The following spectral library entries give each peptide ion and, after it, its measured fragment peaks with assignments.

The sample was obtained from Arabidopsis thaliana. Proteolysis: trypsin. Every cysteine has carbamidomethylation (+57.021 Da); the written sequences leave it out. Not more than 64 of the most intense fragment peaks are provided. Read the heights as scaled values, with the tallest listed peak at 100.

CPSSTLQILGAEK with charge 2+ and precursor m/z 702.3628
129.1020 18 y1-H2O
130.0860 6 y1-NH3
133.0430 11 a1
147.1120 12 y1
167.0190 11
167.1180 5
178.0530 69
179.0370 6
183.1120 5
195.1120 5
201.1230 12
210.0250 33
213.0680 5
217.9560 6
220.9250 14
222.9210 6
230.0950 7 a2
235.9670 14
241.0630 6
258.0880 8 b2
258.1450 6 y2-H2O
263.9430 7
264.9520 8
265.9610 9
267.9560 6
276.1560 6 y2
282.9610 7
296.9240 100
298.9190 68
299.9300 10
322.9130 5
323.9200 9
324.9320 48
325.9270 7
326.9270 34
345.1220 14 b3
374.1720 5
404.2130 19 y4
414.9310 11
416.9280 11
431.8750 4
441.9530 9
443.9520 8
448.9020 6
457.9520 9
458.9560 16
459.9550 18
460.9560 20
490.9300 9
492.9270 25
493.9370 14
517.2980 13 y5
524.8970 6
558.3200 6
566.9090 4
622.3460 5 y12²⁺
630.3810 10 y6
693.3580 11 precursor-H2O²⁺
758.4370 10 y7
818.4350 8
871.5220 9 y8
972.5710 10 y9
1059.6000 13 y10
1146.6350 17 y11
Probability: 0.99

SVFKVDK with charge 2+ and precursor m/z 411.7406
60.0450 8 a1
68.1800 2
68.1840 10
70.0660 13
71.0860 3
72.0810 27 immonium V
74.0610 3
84.0450 8
84.0810 30 immonium K-NH3
85.0110 2
86.0970 24
87.0560 5
92.0170 2
101.0710 3
102.0550 5
104.0530 2
105.0340 2
110.0720 7
114.0910 4
120.0810 21 immonium F
129.1020 43 y1-H2O
130.0860 12 y1-NH3
136.0760 59
141.1010 2
147.1130 17 y1
149.0230 9
158.0920 2
159.1130 100 a2
169.1330 2
175.1190 8
183.1130 5
183.9820 2
187.1070 21 b2
187.1440 3
191.1170 2
201.1230 4
217.1350 2
218.1500 4
219.1490 2
238.9850 2
239.9710 4
256.1670 2
262.1390 9 y2
275.2080 2
276.1710 11 int. FK
276.2010 2
278.1140 2
299.1390 11
305.1140 2
318.6880 9 y5²⁺
332.1910 3
343.1980 2 y3-H2O
361.2080 12 y3
368.2240 4 y6²⁺
369.1260 2
375.2380 7 int. VFK
402.2150 2
489.3020 4 y4
490.2670 6 int. FKVD
495.2600 7
496.2560 4
618.3590 3 y5-H2O
636.3720 22 y5
658.3170 2
Probability: 0.99

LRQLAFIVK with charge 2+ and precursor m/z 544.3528
84.0450 3 immonium Q-NH3
84.0810 31 immonium K-NH3
85.0110 5
86.0970 100 immonium L/I
87.0560 2
92.0170 6
97.7330 3
101.0710 3 immonium Q
104.0530 4
110.0710 4
115.0210 2
120.0810 23 immonium F
129.1020 47 y1-H2O
130.0650 2
130.0860 41 y1-NH3
136.0750 6
147.1120 77 y1
153.0020 4
159.0910 3
160.0420 3
163.0240 4
165.0040 4
167.0190 7
175.1180 3
176.0200 3
178.0530 9
181.0350 4
183.1490 3
185.1650 4
200.1380 2
206.0300 2
210.0250 24
211.0090 4
212.0400 3
213.0040 2
222.2890 2
228.1700 7 y2-H2O
234.0220 7
246.1800 48 y2
253.1650 5 b2-NH3
270.1900 4 b2
288.2010 2
322.1860 2
351.2260 5
359.2650 7 y3
365.2230 6 b6²⁺
421.7640 2 b7²⁺
506.3340 2 y4
511.3350 4 b4
565.3440 3 b5-NH3
577.3650 2 y5
582.3710 19 b5
662.3420 2
665.3190 2
701.4470 4 a6
712.4160 2 b6-NH3
729.4400 74 b6
814.5270 24 a7
818.5110 3 y7
842.5230 69 b7
913.5970 18 a8
941.5910 28 b8
959.5970 2
1010.5580 2
Probability: 0.99

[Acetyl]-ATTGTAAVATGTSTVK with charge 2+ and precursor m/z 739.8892
106.9520 5
123.9880 6
131.6180 7
160.0420 8
178.0530 30
195.0150 10
197.0930 10 b2-H2O
210.0250 100
211.0090 27
212.0210 13
215.1020 7 b2
223.5430 8
223.5630 10
298.1390 27 b3-H2O
316.1520 8 b3
355.1600 15 b4-H2O
384.1820 8
388.4730 7
426.2580 8
434.2620 8 y4
456.2080 18 b5-H2O
503.2460 9
527.2450 26 b6-H2O
592.3280 18 y6
616.2960 13 b7
693.3730 13 y7
746.4100 7 y8-H2O
764.4100 44 y8
863.4780 25 y9
934.5240 29 y10
1005.5500 18 y11
1025.5170 8
1106.6010 9 y12
1163.6230 9 y13
Probability: 0.99

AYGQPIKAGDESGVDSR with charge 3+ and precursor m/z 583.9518
129.1020 30
130.0860 4
136.0750 37 immonium Y
141.1020 5
147.1120 7
158.0280 3
160.0430 4
175.1190 6 y1
176.0190 4
178.0530 20
183.1490 12
186.0870 9
201.1240 3
207.1120 46 a2
210.0250 100
211.1440 9
212.0400 11
219.1490 4
220.9260 16
226.1180 5
232.1400 8
235.1060 22 b2
246.1790 4
252.1070 3
262.1510 29 y2
264.9530 8
265.9610 3
292.1270 3 b3
309.1540 8
339.2410 4 int. PIK
341.2160 3
354.0490 3
362.9340 5
372.9760 6
373.0380 4
396.2220 3 int. GQPI
404.9440 4
406.9600 7
420.1870 4 b4
440.7500 3
489.2730 10
518.2320 3
519.2230 3
520.2390 3
533.2710 6 y5
560.7650 8 y11²⁺
571.2840 4
620.2990 9 y6
631.3130 4
644.3990 3
665.8330 18 y13²⁺
749.3390 4 y7
758.3730 7 y15²⁺
783.4400 6
880.4900 8
921.3730 11
923.4210 3
977.5390 16
992.4230 17 y10
1069.5220 3
1120.5190 9 y11
1254.5930 3
1330.6610 3 y13
1766.3730 3
Probability: 0.99